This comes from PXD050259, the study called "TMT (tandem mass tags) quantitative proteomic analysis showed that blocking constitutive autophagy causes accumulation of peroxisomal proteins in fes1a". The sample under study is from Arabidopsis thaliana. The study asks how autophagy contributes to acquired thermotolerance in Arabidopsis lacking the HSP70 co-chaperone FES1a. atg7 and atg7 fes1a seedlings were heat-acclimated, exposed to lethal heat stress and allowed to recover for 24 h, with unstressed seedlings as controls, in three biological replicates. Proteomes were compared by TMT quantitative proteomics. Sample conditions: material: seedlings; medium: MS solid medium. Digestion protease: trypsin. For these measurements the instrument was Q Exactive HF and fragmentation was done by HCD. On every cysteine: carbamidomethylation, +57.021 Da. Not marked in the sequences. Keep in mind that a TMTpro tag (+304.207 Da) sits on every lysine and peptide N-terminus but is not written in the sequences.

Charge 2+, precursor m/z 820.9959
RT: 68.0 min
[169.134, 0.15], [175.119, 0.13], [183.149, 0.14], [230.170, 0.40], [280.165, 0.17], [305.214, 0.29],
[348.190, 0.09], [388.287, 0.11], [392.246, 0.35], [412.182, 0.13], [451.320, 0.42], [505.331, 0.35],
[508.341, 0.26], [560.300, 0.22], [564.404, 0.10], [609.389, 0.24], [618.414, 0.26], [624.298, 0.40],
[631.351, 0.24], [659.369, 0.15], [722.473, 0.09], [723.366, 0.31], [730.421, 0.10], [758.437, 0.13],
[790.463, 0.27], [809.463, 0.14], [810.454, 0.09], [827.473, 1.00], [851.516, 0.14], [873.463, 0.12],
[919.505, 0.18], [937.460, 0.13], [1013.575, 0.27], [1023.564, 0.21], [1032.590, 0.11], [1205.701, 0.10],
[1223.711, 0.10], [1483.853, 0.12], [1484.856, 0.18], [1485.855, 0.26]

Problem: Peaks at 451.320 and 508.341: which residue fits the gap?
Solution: A residue mass of 57.021, that of glycine (G), matches the observed gap of 57.021.

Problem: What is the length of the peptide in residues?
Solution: The peptide is 10 residues long.

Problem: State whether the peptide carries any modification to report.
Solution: No, there is none to report.

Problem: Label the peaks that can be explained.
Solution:
ion	m/z
y1 +K	451.320
y2 +G	508.341
y3 +T	609.389
y4 +L	722.473
y5 +E	851.516
y7 +GD	1023.564
b1 +S	392.246
b2 +L	505.331
b3 +I	618.414
b5 +GD	790.463
b6 +E	919.505
b7 +L	1032.590
tag ion	305.214

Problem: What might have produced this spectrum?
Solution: SLIGDELTGK
Match probability: 0.90
Runners-up: none found